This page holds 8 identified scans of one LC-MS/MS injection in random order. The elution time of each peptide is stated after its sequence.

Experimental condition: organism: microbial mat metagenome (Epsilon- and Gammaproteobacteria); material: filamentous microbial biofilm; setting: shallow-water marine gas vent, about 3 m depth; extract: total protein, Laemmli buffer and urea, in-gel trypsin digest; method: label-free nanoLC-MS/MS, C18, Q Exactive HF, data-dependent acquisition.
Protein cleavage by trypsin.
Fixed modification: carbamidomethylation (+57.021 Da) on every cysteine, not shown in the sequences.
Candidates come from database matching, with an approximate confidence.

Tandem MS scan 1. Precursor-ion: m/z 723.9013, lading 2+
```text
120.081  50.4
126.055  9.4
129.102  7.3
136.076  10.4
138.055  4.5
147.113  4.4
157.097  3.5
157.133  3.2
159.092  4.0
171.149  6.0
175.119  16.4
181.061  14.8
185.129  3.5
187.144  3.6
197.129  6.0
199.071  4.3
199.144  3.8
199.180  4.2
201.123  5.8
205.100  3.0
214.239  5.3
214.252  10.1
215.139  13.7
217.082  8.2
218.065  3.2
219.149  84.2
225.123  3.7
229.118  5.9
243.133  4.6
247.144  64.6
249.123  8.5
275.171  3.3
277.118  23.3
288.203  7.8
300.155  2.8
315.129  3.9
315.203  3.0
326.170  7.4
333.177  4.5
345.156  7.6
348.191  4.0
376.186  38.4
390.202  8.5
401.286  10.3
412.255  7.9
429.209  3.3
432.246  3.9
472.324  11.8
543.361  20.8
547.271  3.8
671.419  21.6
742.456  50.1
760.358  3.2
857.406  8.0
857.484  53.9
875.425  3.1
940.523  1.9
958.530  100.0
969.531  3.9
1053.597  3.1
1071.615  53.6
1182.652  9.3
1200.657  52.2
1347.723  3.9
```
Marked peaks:
175.119 → y1 +R
288.203 → y2 +I
401.286 → y3 +L
472.324 → y4 +A
543.361 → y5 +A
671.419 → y6 +Q
742.456 → y7 +A
857.484 → y8 +D
958.530 → y9 +T
1071.615 → y10 +L
1200.657 → y11 +E
1347.723 → y12 +F
247.144 → b2 +VF
376.186 → b3 +E
940.523 → y9-18
1053.597 → y10-18
1182.652 → y11-18
219.149 → a2
348.191 → a3
157.133 → int AL-28
185.129 → int AL
187.144 → int LT-28
197.129 → int LT-18
199.071 → int TD-18
215.139 → int LT
217.082 → int TD
225.123 → int EL-18
243.133 → int EL
249.123 → int FE-28
277.118 → int FE
315.129 → int DAQ
390.202 → int FEL
120.081 → imm(F)
Leading candidate: VFELTDAQAALIR (high, 99%)
Retention time: 129.8 min

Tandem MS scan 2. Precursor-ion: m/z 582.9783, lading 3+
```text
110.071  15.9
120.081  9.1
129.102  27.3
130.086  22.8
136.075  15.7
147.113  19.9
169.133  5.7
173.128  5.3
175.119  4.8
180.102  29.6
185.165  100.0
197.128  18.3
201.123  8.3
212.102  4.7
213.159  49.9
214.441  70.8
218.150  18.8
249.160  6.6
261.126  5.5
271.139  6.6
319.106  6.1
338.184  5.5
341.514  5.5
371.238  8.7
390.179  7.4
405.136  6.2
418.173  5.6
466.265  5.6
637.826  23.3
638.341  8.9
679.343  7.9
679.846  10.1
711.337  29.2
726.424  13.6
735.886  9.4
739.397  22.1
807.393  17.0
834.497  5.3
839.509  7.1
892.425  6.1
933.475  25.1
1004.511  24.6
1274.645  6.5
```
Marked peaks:
147.113 → y1 +K
218.150 → y2 +A
466.265 → y4 +TF
739.397 → y7 +TTA
933.475 → y9 +GH
1004.511 → y10 +A
1274.645 → y14
637.826 → y14^2
711.337 → y15^2 +M[+15.9949]
213.159 → b2 +LV
129.102 → y1-18
130.086 → y1-17
201.123 → y2-17
679.343 → y15-64^2
185.165 → a2
261.126 → int IM[+15.9949]
271.139 → int GGGV
319.106 → int M[+15.9949]GGG
110.071 → imm(H)
120.081 → imm(F)
679.846 → y15-64^2 iso1
Leading candidate: LVIM[+15.9949]GGGVAGHTTATFAK (high, 99%)
Retention time: 78.8 min

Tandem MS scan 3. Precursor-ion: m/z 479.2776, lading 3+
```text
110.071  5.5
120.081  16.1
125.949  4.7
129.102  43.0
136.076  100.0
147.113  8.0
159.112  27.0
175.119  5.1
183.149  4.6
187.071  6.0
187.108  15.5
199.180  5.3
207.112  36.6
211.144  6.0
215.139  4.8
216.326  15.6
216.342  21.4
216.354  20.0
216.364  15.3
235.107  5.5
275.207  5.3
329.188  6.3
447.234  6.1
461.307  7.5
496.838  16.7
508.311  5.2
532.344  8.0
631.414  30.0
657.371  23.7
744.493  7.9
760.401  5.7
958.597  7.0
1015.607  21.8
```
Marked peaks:
147.113 → y1 +K
275.207 → y2 +K
461.307 → y4 +SV
532.344 → y5 +A
631.414 → y6 +V
744.493 → y7 +I
958.597 → y9 +DV
1015.607 → y10 +G
508.311 → y10^2
235.107 → b2 +YA
129.102 → y1-18
207.112 → a2
159.112 → int SV-28
187.108 → int SV
136.076 → imm(Y)
Leading candidate: YASVGDVIVASVKK (high, 99%)
Retention time: 100.8 min

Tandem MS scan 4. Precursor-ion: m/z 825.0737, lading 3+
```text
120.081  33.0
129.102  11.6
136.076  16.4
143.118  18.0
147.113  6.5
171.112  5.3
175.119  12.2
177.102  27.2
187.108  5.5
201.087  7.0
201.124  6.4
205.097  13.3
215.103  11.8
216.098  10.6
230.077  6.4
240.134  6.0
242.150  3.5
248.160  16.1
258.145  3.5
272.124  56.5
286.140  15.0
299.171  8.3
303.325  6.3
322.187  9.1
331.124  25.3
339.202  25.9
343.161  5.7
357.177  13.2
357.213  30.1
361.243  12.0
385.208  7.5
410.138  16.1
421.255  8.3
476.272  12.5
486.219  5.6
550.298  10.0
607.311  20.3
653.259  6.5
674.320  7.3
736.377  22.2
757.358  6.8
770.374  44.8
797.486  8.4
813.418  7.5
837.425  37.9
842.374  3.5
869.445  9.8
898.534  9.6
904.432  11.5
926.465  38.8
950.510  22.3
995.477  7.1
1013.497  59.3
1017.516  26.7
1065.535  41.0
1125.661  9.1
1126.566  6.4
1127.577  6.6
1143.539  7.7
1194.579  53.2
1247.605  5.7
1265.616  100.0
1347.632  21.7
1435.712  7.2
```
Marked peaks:
147.113 → y1 +K
248.160 → y2 +T
361.243 → y3 +I
476.272 → y4 +D
607.311 → y5 +M
770.374 → y6 +Y
869.445 → y7 +V
926.465 → y8 +G
1013.497 → y9 +S
205.097 → b2 +GF
757.358 → b7
904.432 → b8 +F
1017.516 → b9 +I
1347.632 → b12 +TND
674.320 → b12^2
129.102 → y1-18
995.477 → y9-18
177.102 → a2
240.134 → int LSG-18
258.145 → int LSG
331.124 → int TND
343.161 → int NDL
357.213 → int LSGV
410.138 → int YMD
120.081 → imm(F)
136.076 → imm(Y)
Leading candidate: GFSTLNHFITNDLSGVYMDITK (high, 99%)
Retention time: 144.7 min

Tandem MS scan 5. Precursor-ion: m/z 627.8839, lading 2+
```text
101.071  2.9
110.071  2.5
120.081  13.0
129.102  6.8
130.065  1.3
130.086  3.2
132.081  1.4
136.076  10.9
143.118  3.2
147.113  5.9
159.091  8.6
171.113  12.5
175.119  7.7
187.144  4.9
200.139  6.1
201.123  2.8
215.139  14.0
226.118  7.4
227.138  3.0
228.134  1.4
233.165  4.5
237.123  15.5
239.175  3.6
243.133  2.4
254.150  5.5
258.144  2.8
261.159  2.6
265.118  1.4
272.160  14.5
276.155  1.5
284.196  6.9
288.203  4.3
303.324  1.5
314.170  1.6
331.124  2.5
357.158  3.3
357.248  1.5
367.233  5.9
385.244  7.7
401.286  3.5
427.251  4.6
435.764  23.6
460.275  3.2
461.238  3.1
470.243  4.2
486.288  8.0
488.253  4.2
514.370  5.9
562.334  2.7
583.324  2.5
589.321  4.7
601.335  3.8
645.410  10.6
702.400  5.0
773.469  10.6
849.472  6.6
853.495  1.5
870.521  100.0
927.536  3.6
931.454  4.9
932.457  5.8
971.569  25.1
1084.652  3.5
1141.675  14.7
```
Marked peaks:
175.119 → y1 +R
288.203 → y2 +L
401.286 → y3 +I
514.370 → y4 +L
645.410 → y5 +M
773.469 → y6 +Q
870.521 → y7 +P
435.764 → y7^2
971.569 → y8 +T
486.288 → y8^2
1084.652 → y9 +I
1141.675 → y10 +G
171.113 → b2 +IG
284.196 → b3 +I
385.244 → b4 +T
853.495 → y7-17
427.251 → y7-17^2
562.334 → y10-18^2
367.233 → b4-18
143.118 → a2
357.248 → a4
187.144 → int IT-28
215.139 → int IT
226.118 → int PQ
254.150 → int GIT-18
272.160 → int GIT
357.158 → int PQM
470.243 → int PQML
583.324 → int PQMLI
101.071 → imm(Q)
Leading candidate: IGITPQMLILR (high, 99%)
Retention time: 138.7 min

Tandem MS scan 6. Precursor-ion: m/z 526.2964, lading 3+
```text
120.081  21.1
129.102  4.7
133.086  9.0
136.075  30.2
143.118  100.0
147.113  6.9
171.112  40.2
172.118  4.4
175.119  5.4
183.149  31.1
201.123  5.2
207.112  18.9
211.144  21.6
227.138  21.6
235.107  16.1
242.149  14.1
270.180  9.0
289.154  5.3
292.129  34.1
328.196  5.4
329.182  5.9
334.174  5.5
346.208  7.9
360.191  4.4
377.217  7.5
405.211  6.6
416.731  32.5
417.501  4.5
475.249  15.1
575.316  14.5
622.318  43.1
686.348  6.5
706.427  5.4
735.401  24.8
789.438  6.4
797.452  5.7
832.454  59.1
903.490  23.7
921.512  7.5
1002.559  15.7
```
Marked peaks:
147.113 → y1 +K
346.208 → y3 +QA
475.249 → y4 +E
622.318 → y5 +F
735.401 → y6 +L
832.454 → y7 +P
416.731 → y7^2
903.490 → y8 +A
1002.559 → y9 +V
171.112 → b2 +GI
242.149 → b3 +A
405.211 → b4 +Y
575.316 → b6 +GL
129.102 → y1-18
201.123 → y2-17
328.196 → y3-18
329.182 → y3-17
143.118 → a2
377.217 → a4
183.149 → int PL-28
207.112 → int AY-28
211.144 → int PL
235.107 → int AY
270.180 → int GLV
292.129 → int AYG
334.174 → int YGL
686.348 → int PLFEQA
120.081 → imm(F)
136.075 → imm(Y)
Leading candidate: GIAYGLVAPLFEQAK (high, 99%)
Retention time: 142.3 min

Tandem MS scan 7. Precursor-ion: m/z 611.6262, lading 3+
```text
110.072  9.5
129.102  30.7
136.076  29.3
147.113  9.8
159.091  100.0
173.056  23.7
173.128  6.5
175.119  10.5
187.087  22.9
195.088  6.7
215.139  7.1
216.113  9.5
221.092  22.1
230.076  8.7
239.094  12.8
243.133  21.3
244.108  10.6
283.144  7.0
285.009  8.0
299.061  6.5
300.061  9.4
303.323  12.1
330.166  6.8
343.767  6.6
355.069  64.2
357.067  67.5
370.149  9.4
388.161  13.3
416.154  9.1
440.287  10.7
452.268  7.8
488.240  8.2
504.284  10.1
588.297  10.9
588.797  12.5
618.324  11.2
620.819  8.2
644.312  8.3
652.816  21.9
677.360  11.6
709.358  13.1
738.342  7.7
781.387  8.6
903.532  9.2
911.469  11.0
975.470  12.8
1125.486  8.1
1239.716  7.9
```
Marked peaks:
147.113 → y1 +K
504.284 → y4 +PM[+15.9949]I
618.324 → y5 +N
781.387 → y6 +Y
975.470 → y8 +GH
488.240 → y8^2
588.297 → y10^2 +SI
652.816 → y11^2 +E
709.358 → y12^2 +I
173.056 → b2 +DG
230.076 → b3 +G
416.154 → b4 +W
129.102 → y1-18
440.287 → y4-64
911.469 → y8-64
620.819 → y11-64^2
677.360 → y12-64^2
388.161 → a4
330.166 → int IES
110.072 → imm(H)
136.076 → imm(Y)
159.091 → imm(W)
588.797 → y10^2 iso1
Leading candidate: DGGWIESIGHYNPM[+15.9949]IK (high, 99%)
Retention time: 124.3 min

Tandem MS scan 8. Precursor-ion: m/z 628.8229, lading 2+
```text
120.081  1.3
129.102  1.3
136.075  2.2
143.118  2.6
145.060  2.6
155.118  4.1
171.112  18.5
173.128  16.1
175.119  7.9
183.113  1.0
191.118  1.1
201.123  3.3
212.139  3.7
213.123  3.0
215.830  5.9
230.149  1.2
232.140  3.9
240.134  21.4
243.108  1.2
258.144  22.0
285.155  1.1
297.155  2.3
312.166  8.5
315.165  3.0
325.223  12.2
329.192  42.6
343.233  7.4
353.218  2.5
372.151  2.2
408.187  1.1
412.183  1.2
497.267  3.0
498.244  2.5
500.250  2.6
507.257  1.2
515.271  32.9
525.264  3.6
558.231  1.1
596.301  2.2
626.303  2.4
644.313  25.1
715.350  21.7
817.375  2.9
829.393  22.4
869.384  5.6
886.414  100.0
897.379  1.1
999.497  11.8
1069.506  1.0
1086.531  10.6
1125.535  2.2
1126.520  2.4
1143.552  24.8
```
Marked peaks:
175.119 → y1 +R
232.140 → y2 +G
329.192 → y3 +P
515.271 → y4 +W
644.313 → y5 +E
715.350 → y6 +A
829.393 → y7 +N
886.414 → y8 +G
999.497 → y9 +I
500.250 → y9^2
1086.531 → y10 +S
1143.552 → y11 +G
171.112 → b2 +IG
258.144 → b3 +S
312.166 → y3-17
498.244 → y4-17
626.303 → y5-18
869.384 → y8-17
1069.506 → y10-17
1125.535 → y11-18
1126.520 → y11-17
240.134 → b3-18
353.218 → b4-18
525.264 → b6-17
596.301 → b7-17
143.118 → a2
230.149 → a3
145.060 → int GS
173.128 → int SI-28
183.113 → int SI-18
201.123 → int SI
243.108 → int GNA
285.155 → int IGN
315.165 → int GSIG
372.151 → int GNAE
Leading candidate: IGSIGNAEWPGR (high, 99%)
Retention time: 86.2 min